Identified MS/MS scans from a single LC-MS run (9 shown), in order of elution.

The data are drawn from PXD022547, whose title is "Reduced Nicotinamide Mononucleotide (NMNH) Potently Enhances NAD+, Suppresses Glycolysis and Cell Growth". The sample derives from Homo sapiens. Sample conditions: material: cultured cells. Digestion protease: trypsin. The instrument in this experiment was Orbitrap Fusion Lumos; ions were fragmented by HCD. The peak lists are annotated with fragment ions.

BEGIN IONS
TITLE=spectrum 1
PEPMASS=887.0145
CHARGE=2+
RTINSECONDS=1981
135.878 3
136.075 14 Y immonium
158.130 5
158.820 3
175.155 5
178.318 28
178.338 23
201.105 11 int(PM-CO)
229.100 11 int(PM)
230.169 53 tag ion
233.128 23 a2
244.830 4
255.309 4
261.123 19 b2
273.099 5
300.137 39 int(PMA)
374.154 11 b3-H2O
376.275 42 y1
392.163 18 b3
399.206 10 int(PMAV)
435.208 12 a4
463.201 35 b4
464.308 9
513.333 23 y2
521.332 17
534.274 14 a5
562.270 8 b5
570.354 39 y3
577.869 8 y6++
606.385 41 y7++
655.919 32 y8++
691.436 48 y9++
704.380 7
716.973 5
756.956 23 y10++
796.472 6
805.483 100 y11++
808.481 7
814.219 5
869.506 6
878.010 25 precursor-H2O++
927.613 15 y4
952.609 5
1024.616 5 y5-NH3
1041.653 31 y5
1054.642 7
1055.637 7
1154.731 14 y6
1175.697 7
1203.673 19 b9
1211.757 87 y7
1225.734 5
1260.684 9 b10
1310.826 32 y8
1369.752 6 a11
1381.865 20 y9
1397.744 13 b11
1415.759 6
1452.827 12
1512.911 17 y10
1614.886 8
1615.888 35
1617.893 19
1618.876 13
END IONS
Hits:
  YPMAVGLNK[TMT6plex]GHK[TMT6plex] | 0.99
Precursor mass error: -1.6 ppm | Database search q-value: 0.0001

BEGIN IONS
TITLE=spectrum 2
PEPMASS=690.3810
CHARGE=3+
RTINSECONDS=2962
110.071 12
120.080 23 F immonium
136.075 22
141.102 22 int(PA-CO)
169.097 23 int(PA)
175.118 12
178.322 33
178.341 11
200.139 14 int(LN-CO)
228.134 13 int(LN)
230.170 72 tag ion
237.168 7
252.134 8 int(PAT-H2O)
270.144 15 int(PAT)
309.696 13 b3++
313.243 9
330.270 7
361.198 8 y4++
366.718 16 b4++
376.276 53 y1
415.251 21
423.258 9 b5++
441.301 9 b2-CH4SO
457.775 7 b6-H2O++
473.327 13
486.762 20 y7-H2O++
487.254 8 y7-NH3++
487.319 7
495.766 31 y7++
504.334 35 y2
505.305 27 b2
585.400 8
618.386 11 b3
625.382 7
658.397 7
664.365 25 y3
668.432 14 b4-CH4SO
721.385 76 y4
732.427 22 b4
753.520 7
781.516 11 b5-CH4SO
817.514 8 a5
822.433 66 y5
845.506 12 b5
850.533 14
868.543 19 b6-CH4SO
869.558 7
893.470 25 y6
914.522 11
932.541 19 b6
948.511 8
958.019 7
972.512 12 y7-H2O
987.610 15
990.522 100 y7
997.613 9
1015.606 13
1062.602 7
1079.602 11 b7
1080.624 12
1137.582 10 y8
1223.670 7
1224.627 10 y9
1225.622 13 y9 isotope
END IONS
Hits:
  M[Oxidation]K[TMT6plex]LNISFPATGC[Carbamidomethyl]QK[TMT6plex] | 0.99
Precursor mass error: -0.2 ppm | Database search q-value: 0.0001

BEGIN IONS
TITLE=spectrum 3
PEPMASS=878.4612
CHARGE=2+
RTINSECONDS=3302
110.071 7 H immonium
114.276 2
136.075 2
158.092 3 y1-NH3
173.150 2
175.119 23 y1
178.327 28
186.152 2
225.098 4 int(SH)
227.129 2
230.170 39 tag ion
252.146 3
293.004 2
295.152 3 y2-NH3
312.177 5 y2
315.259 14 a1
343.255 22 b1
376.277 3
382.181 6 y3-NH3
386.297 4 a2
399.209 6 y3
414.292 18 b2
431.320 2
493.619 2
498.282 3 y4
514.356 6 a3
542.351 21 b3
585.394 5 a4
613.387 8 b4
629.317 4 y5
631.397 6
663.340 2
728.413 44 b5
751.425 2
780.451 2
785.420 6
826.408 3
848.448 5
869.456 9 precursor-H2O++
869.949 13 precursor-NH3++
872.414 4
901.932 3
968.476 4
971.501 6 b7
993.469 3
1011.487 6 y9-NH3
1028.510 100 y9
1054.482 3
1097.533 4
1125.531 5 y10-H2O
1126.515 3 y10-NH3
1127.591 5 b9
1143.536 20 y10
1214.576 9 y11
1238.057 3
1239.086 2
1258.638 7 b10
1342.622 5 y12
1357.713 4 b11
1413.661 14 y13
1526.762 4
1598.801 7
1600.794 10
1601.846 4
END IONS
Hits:
  [TMT6plex]-LAQAN[Deamidated]GWGVMVSHR | 0.99
Precursor mass error: -0.6 ppm | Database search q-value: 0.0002

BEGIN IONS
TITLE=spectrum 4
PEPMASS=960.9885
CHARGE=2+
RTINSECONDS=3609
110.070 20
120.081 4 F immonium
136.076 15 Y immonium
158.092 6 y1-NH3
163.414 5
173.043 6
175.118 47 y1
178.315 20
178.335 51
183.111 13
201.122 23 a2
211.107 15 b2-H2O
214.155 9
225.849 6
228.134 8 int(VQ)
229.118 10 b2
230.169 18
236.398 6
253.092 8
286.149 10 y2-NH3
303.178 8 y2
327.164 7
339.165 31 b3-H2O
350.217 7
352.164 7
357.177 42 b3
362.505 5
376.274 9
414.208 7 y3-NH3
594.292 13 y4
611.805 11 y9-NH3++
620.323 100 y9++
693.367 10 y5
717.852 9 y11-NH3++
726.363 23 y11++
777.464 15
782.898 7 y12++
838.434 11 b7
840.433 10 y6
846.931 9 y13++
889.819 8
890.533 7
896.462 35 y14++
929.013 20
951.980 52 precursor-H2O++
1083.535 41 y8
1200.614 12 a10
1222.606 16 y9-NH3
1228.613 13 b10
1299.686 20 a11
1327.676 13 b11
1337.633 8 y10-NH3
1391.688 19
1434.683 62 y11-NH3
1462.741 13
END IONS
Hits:
  EVQLPDRGWFVYQQR | 0.99
Precursor mass error: -0.9 ppm | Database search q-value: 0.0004

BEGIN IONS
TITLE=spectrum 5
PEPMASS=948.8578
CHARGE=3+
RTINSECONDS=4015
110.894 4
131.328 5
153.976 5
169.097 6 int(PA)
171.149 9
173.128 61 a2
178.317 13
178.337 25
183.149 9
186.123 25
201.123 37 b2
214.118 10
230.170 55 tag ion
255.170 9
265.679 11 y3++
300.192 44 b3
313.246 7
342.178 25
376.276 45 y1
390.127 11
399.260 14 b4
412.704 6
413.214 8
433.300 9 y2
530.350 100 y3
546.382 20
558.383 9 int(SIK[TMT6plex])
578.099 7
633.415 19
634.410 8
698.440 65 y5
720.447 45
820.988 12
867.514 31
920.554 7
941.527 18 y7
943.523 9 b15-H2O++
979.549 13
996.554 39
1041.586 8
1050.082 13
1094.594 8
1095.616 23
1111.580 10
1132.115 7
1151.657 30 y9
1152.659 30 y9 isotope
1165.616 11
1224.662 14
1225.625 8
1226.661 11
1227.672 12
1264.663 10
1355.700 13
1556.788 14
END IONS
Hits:
  SIVVANYEESIK[TMT6plex]MPINEPAPGK[TMT6plex] | 0.90
Precursor mass error: +0.2 ppm | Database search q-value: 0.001

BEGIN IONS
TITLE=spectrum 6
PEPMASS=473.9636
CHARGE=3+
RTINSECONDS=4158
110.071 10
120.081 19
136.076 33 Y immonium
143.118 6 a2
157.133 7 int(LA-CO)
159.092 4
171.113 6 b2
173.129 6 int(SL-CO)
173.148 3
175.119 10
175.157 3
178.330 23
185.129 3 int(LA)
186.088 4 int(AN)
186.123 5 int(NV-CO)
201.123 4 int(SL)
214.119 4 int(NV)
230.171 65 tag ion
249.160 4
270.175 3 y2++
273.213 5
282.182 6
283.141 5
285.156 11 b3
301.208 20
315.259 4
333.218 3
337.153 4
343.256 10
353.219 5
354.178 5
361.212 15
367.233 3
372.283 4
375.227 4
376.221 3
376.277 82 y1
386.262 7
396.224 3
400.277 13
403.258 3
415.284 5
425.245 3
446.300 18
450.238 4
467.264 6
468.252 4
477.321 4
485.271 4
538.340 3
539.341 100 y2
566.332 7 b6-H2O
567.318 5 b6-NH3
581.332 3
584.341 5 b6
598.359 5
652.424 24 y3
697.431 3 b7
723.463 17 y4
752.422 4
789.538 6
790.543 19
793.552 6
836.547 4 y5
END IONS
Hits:
  VANVSLLALYK[TMT6plex] | 0.99
Precursor mass error: -0.7 ppm | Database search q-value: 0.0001

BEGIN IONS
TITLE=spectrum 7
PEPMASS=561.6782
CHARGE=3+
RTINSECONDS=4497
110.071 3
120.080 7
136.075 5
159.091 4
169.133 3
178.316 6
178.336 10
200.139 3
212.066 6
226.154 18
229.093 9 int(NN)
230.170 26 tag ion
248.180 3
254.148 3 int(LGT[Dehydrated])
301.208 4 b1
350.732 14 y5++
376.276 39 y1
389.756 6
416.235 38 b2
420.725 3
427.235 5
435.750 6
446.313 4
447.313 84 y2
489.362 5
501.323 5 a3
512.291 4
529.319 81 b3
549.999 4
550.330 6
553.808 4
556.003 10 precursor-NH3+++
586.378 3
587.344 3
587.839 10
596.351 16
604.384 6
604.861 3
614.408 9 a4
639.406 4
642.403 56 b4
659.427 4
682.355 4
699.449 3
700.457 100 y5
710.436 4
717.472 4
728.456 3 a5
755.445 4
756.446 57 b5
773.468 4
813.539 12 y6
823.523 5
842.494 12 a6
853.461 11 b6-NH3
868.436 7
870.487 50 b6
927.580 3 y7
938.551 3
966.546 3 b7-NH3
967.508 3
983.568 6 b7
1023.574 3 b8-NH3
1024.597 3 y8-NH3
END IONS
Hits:
  [TMT6plex]-ADLINNLGT[Dehydrated]IAK[TMT6plex] | 0.85
  something unlisted | 0.15
Precursor mass error: -0.3 ppm | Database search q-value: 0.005

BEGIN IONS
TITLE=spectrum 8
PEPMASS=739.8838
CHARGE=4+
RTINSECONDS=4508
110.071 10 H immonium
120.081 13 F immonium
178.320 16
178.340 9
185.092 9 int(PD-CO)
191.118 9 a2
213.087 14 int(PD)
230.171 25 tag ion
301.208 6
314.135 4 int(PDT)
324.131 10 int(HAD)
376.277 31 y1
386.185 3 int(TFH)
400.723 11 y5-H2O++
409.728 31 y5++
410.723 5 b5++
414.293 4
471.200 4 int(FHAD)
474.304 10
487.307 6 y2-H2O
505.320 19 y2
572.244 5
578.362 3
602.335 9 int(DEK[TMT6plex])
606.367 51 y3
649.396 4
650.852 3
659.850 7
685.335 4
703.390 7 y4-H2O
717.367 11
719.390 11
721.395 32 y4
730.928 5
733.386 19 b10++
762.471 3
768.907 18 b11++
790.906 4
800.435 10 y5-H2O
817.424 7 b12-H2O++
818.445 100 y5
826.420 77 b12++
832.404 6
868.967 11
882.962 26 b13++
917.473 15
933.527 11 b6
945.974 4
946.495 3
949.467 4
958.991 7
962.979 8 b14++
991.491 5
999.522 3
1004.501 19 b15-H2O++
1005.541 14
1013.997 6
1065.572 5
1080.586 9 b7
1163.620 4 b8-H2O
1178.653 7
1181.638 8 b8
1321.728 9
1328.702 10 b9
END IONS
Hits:
  AFDEK[TMT6plex]LFTFHADIC[Carbamidomethyl]TLPDTEK[TMT6plex] | 0.99
Precursor mass error: -1.1 ppm | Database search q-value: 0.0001

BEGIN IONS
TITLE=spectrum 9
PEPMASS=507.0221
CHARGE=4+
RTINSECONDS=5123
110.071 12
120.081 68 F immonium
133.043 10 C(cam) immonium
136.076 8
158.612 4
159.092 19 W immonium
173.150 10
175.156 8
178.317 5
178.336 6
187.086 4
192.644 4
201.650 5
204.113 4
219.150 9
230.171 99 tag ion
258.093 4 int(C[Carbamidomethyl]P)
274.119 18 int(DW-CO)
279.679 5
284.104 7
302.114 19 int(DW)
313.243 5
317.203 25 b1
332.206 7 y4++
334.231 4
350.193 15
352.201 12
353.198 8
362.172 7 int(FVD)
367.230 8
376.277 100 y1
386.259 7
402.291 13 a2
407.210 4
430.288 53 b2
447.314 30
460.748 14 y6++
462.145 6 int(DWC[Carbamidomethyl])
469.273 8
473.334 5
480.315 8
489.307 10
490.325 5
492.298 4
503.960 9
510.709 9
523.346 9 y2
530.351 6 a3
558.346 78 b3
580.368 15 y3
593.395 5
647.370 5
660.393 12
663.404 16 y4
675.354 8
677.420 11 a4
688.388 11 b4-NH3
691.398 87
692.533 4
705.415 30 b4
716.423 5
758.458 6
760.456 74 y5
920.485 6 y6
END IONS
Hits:
  [TMT6plex]-SIQFVDWC[Carbamidomethyl]PT[Dehydrated]GFK[TMT6plex] | 0.90
Precursor mass error: -0.1 ppm | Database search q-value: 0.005